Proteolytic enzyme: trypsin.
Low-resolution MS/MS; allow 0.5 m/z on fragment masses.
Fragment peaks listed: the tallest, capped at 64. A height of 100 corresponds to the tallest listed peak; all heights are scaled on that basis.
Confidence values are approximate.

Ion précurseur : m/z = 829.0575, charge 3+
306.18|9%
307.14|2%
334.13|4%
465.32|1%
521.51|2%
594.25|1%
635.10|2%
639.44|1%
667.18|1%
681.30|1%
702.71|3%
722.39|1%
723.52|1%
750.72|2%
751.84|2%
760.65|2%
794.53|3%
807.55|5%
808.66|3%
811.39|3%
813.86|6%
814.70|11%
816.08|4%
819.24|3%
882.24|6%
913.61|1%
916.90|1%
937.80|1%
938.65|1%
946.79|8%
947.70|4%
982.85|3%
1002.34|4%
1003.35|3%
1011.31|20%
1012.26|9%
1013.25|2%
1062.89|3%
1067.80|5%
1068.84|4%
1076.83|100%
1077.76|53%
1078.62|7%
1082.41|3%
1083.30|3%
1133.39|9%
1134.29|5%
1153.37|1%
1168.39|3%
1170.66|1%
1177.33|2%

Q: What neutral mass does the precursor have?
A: Mass (neutral) 2484.151 Da, computed as (m/z − 1.00728) × 3.

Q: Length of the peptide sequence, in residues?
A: A total of 19 residues.

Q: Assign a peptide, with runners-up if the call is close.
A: (cam)-YLMEEDEDAYKKQFSQYIK
P(correct): 85%
Other contenders: none in contention

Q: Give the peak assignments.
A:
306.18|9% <a2>
307.14|2% <unknown>
334.13|4% <b2>
465.32|1% <unknown>
521.51|2% <y8++>
594.25|1% <unknown>
635.10|2% <unknown>
639.44|1% <unknown>
667.18|1% <unknown>
681.30|1% <unknown>
702.71|3% <y11++>
722.39|1% <unknown>
723.52|1% <unknown>
750.72|2% <unknown>
751.84|2% <unknown>
760.65|2% <unknown>
794.53|3% <unknown>
807.55|5% <unknown>
808.66|3% <unknown>
811.39|3% <unknown>
813.86|6% <unknown>
814.70|11% <unknown>
816.08|4% <unknown>
819.24|3% <unknown>
882.24|6% <y14++>
913.61|1% <unknown>
916.90|1% <unknown>
937.80|1% <unknown>
938.65|1% <unknown>
946.79|8% <y15++>
947.70|4% <unknown>
982.85|3% <unknown>
1002.34|4% <unknown>
1003.35|3% <unknown>
1011.31|20% <y16++>
1012.26|9% <unknown>
1013.25|2% <unknown>
1062.89|3% <unknown>
1067.80|5% <unknown>
1068.84|4% <unknown>
1076.83|100% <y17++>
1077.76|53% <unknown>
1078.62|7% <unknown>
1082.41|3% <b8>
1083.30|3% <unknown>
1133.39|9% <y18++>
1134.29|5% <unknown>
1153.37|1% <unknown>
1168.39|3% <unknown>
1170.66|1% <unknown>
1177.33|2% <unknown>